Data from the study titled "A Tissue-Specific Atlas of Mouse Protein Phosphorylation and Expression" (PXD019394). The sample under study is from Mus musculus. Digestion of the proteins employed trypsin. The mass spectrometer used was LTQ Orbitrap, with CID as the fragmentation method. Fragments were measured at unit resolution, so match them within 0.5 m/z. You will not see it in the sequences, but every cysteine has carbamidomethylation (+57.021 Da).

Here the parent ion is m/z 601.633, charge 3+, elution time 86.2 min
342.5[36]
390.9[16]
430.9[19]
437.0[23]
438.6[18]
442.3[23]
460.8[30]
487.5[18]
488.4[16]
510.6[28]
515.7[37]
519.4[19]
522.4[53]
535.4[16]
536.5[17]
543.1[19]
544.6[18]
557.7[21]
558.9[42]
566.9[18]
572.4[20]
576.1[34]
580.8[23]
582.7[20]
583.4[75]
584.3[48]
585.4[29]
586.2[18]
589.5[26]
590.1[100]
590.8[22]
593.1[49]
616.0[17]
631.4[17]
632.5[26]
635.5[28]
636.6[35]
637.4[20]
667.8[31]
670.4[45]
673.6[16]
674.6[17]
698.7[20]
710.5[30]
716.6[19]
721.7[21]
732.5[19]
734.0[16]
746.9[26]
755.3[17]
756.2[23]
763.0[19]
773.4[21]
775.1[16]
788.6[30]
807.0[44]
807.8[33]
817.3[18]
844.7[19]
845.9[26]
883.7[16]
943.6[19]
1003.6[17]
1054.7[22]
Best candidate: TAGDTLDVFTM(ox)IDIFK
Estimated confidence: good
Modifications: oxidation on M11
Chemical formula: C81H127N17O27S
Monoisotopic mass: 1801.8808 Da
Explained intensity: 14%
Backbone bonds with an ion: 4 of 15
Order not shown by the fragments: T1-V8, T10-M11, D13-K16
Explained peaks: 522.4 (y4) | 635.5 (y5 +I) | 883.7 (y7 +TM(ox)) | 515.7 (y8++ +F) | 773.4 (b8) | 460.8 (b9++ +F) | 576.1 (b11-H2O++) | 755.3 (b14++ or b8-H2O)